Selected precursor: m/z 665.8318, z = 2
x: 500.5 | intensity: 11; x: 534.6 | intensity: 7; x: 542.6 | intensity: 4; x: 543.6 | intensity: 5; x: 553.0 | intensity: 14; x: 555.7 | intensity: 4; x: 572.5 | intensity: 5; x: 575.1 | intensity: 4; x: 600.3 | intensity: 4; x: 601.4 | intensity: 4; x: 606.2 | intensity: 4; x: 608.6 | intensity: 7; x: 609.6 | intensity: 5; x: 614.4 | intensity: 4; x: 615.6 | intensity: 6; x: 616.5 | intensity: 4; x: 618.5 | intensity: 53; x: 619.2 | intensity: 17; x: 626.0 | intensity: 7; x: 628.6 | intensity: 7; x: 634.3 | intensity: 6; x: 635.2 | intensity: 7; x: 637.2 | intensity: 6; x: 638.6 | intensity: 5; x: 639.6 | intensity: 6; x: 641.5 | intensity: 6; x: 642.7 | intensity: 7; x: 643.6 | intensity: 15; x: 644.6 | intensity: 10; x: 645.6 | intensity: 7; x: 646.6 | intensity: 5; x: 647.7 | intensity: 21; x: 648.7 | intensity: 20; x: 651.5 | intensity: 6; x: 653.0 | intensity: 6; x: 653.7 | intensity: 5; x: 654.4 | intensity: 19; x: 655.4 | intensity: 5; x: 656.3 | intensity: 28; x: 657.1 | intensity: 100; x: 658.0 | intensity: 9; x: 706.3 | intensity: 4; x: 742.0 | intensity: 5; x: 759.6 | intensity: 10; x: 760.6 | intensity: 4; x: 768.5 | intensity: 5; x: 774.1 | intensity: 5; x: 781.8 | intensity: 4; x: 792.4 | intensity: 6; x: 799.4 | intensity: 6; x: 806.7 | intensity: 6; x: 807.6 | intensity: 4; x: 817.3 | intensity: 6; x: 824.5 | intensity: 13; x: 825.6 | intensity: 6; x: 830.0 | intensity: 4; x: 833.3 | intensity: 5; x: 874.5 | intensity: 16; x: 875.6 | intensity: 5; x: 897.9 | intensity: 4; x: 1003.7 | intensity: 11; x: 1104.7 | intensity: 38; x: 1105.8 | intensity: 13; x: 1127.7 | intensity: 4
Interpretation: LLTEDGSTYFGK
Certainty: 0.99
Molecular formula: C60H91N13O21
Calculated mass: 1329.6452 Da
Precursor error: +2.9 ppm
Intensity explained: 34%
Bond coverage: 6 of 11
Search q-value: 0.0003
Order not shown by the fragments: G6-S7, T8-F10, G11-K12
Identified fragments: {"y(10)++": 553.0, "b(5)": 572.5, "y(5)": 615.6, "precursor-H2O++": 657.1, "y(7)": 759.6, "y(7) M+1": 760.6, "y(8)": 874.5, "y(8) M+1": 875.6, "y(9)": 1003.7, "y(10)": 1104.7, "y(10) M+1": 1105.8, "b(10)": 1127.7}

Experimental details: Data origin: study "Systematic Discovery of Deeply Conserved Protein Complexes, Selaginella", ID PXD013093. Derived from Selaginella moellendorffii. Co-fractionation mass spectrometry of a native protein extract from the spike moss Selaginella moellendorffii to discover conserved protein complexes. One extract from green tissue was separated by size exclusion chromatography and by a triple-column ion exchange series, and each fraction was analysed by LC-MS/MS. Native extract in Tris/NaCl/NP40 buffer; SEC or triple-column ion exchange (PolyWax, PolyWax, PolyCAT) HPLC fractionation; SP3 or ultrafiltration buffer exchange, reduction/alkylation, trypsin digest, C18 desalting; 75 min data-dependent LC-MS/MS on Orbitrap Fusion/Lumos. The digestion used trypsin. Instrument for these spectra: Orbitrap Fusion Lumos. MS2 resolution: low (0.5 m/z tolerance).